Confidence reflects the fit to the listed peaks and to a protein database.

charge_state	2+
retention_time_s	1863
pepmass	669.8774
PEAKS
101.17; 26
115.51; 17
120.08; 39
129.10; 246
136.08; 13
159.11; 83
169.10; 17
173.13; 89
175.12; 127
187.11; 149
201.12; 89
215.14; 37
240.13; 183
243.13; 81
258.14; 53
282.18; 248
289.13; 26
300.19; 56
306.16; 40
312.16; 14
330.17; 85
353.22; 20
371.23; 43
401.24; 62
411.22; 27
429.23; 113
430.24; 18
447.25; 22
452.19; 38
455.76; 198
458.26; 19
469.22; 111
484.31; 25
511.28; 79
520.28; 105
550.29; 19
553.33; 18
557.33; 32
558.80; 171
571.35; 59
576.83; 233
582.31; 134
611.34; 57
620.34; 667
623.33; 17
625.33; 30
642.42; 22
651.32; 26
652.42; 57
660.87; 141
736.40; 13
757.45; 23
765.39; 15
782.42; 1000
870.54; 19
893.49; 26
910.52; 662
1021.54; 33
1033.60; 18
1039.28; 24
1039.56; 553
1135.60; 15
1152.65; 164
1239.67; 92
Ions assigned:
| m/z | ion |
|---|---|
| 175.12 | y1+ |
| 306.16 | y2+ |
| 469.22 | y3+ |
| 582.31 | y4+ |
| 782.42 | y6+ |
| 910.52 | y7+ |
| 455.76 | y7++ |
| 1039.56 | y8+ |
| 520.28 | y8++ |
| 1152.65 | y9+ |
| 576.83 | y9++ |
| 1239.67 | y10+ |
| 620.34 | y10++ |
| 187.11 | b2+ |
| 300.19 | b3+ |
| 429.23 | b4+ |
| 557.33 | b5+ |
| 757.45 | b7+ |
| 870.54 | b8+ |
| 1033.60 | b9+ |
| 289.13 | y2-NH3+ |
| 452.19 | y3-NH3+ |
| 765.39 | y6-NH3+ |
| 893.49 | y7-NH3+ |
| 447.25 | y7-NH3++ |
| 1021.54 | y8-H2O+ |
| 511.28 | y8-H2O++ |
| 611.34 | y10-H2O++ |
| 169.10 | b2-H2O+ |
| 282.18 | b3-H2O+ |
| 411.22 | b4-H2O+ |
| 159.11 | a2+ |
| 401.24 | a4+ |
| 660.87 | prec-H2O++ |
| 173.13 | SL-CO internal |
| 201.12 | SL internal |
| 215.14 | LE-CO internal |
| 240.13 | EK-H2O internal |
| 243.13 | LE internal |
| 258.14 | EK internal |
| 312.16 | SLE-H2O internal |
| 330.17 | SLE internal |
| 353.22 | LEK-H2O internal |
| 371.23 | LEK internal |
| 458.26 | SLEK internal |
| 484.31 | LEKL internal |
| 136.08 | imm(Y) |
Sequence: VSLEKLSLYMR
P(correct): 0.99
Next best: none close
Mods: none
Elemental formula: C60H103N15O17S
Calculated monoisotopic mass: 1337.7377 Da
Precursor error: +1.9 ppm
Intensity explained: 88%
Backbone bonds with an ion: 9 of 10
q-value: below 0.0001
Source protein: Uncharacterized protein (Amuc_1102, B2UR43)
Organism: Akkermansia muciniphila
Measured neutral mass: 1337.740 Da

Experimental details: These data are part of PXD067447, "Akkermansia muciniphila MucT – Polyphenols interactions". The material is from Akkermansia muciniphila ATCC BAA-835. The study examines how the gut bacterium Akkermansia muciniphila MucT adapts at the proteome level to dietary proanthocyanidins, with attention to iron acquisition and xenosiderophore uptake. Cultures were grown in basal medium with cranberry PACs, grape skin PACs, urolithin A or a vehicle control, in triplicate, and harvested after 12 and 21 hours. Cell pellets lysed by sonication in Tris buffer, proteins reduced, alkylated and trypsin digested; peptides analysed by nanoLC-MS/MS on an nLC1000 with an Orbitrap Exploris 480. Conditions of this sample: strain: MucT (ATCC BAA-835); material: cells; medium: basal medium; treatment: vehicle control; time: 12 h. Protein digestion was performed with trypsin. The instrument in this experiment was Orbitrap Exploris 480; ions were fragmented by HCD.